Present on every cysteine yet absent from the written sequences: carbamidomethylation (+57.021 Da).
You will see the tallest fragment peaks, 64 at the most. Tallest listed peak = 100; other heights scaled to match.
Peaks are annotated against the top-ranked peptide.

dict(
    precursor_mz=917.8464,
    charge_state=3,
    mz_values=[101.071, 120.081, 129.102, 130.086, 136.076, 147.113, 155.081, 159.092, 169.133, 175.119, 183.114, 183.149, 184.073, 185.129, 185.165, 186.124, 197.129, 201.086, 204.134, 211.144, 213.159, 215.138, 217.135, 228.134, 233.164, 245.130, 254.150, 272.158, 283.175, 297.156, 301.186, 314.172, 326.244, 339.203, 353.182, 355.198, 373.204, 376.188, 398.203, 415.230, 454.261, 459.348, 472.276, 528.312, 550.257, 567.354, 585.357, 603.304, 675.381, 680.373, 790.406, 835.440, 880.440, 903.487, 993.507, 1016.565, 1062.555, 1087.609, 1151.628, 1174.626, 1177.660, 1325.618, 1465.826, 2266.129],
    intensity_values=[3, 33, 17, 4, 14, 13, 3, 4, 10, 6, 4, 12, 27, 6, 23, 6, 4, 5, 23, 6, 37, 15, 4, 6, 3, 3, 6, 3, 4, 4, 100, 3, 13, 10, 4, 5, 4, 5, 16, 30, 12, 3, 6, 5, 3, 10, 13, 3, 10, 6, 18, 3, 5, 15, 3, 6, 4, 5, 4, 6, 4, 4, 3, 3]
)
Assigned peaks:
ion	m/z
y1 +K	147.113
y2 +G	204.134
y3 +P	301.186
y4 +N	415.230
y5 +L	528.312
y6 +F	675.381
y7 +D	790.406
y8 +L	903.487
y9 +L	1016.565
y10 +A	1087.609
y11 +S	1174.626
b2 +VL	213.159
b3 +I	326.244
b6 +TGT	585.357
b11	1151.628
y1-H2O	129.102
y1-NH3	130.086
y2-H2O	186.124
y3-H2O	283.175
y4-NH3	398.203
b6-H2O	567.354
a2	185.165
int. PG	155.081
int. PI-CO	183.149
int. LA	185.129
int. IT-H2O	197.129
int. AE	201.086
int. PI	211.144
int. IT	215.138
int. NL	228.134
int. ITG-H2O	254.150
int. ITG	272.158
int. LAE	314.172
int. PIQ	339.203
int. ITGT	373.204
int. LDF	376.188
int. PIQNNL	680.373
immonium Q	101.071
immonium F	120.081
Possible peptides:
1. VLITGTPIQNNLAELSALLDFLNPGK - 0.99
Chemical formula: C125H207N31O38; Intensity explained: 78%; Bond coverage: 15 of 25; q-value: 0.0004; Source protein: Chromodomain helicase (crf6-1, V5IRK0); Residues: 617-642; Species: Neurospora crassa

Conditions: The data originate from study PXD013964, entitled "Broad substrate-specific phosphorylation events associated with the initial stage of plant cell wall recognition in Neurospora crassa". The sample derives from Neurospora crassa. The sample: strain: FGSC 2489; genotype: wild type; medium: Vogel's salts, pre-grown on 2% sucrose; treatment: glucomannodextrins; dose: 2 mM; time: 2 minute. The protease used was trypsin. MS/MS acquired on Q Exactive.